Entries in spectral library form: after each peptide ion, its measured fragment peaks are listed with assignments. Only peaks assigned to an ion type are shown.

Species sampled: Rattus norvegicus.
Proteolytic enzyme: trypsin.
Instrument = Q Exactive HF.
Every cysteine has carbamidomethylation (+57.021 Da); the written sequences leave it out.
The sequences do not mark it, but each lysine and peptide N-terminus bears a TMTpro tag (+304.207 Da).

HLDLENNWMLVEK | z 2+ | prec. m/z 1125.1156
110.0713/3 "H immonium"
305.2146/16 "cleaved tag"
414.2785/16 "a1"
442.2734/42 "b1"
451.3201/36 "y1"
527.3628/4 "a2"
555.3576/22 "b2"
562.3521/5 "y2-H2O"
580.3627/40 "y2"
670.3847/55 "b3"
679.4313/30 "y3"
755.4738/5 "a4"
783.4688/19 "b4"
792.5153/27 "y4"
884.5164/4 "a5"
912.5114/26 "b5"
923.5558/22 "y5"
1026.5549/19 "b6"
1109.6364/14 "y6"
1112.6022/5 "a7"
1140.5974/42 "b7"
1223.6792/9 "y7"
1298.6840/22 "a8"
1309.6525/5 "b8-NH3"
1326.6768/38 "b8"
1337.7228/11 "y8"
1429.7239/4 "a9"
1440.6927/9 "b9-NH3"
1457.7175/29 "b9"
1466.7642/8 "y9"
1542.8087/4 "a10"
1553.7766/5 "b10-NH3"
1570.8016/24 "b10"
1579.8481/9 "y10"
1652.8434/4 "b11-NH3"
1669.8699/16 "b11"
1694.8748/7 "y11"
1798.9132/10 "b12"
1807.9604/6 "y12"
2249.2266/100 "precursor"
Certainty: near certain, 99%

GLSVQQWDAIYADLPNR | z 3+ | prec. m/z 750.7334
136.0757/10 "Y immonium"
159.0917/53 "W immonium"
175.1189/13 "y1"
212.1030/4 "internal PN"
228.1344/5 "internal VQ"
257.1245/9 "internal QQ"
272.1355/4 "y2-NH3"
302.1136/12 "internal WD"
350.1347/8 "internal YAD"
362.2359/7 "b1"
369.1882/23 "y3-NH3"
373.1508/9 "internal WDA"
386.2149/33 "y3"
430.1723/9 "internal QWD"
447.3250/4 "a2"
475.3201/21 "b2"
482.2720/6 "y4-NH3"
499.2989/83 "y4"
534.3574/4 "a3"
544.3417/34 "b3-H2O"
562.3522/78 "b3"
614.3267/30 "y5"
633.4261/17 "a4"
643.4101/31 "b4-H2O"
661.4207/91 "b4"
685.3631/34 "y6"
761.4845/8 "a5"
789.4791/86 "b5"
848.4260/100 "y7"
889.5432/7 "a6"
900.5112/6 "b6-NH3"
917.5376/72 "b6"
961.5105/36 "y8"
1032.5477/43 "y9"
1103.6171/11 "b7"
1147.5748/53 "y10"
1218.6445/12 "b8"
1272.6559/4 "b9-NH3"
1289.6820/22 "b9"
1333.6542/25 "y11"
1443.6895/4 "y12-H2O"
1461.7141/7 "y12"
Certainty: near certain, 99%

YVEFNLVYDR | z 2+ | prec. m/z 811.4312
120.0808/13 "F immonium"
136.0757/7 "Y immonium"
158.0924/3 "y1-NH3"
175.1190/33 "y1"
273.1196/3 "y2-NH3"
305.2147/10 "cleaved tag"
436.1831/4 "y3-NH3"
440.2831/9 "a1"
453.2092/3 "y3"
468.2779/11 "b1"
567.3465/6 "b2"
665.3622/3 "y5"
696.3895/13 "b3"
762.3771/3 "y6-NH3"
843.4577/7 "b4"
926.4738/15 "y7"
957.5007/17 "b5"
1055.5159/7 "y8"
1070.5861/11 "b6"
1154.5850/12 "y9"
1169.6565/4 "b7"
1621.8561/100 "precursor"
Certainty: near certain, 99%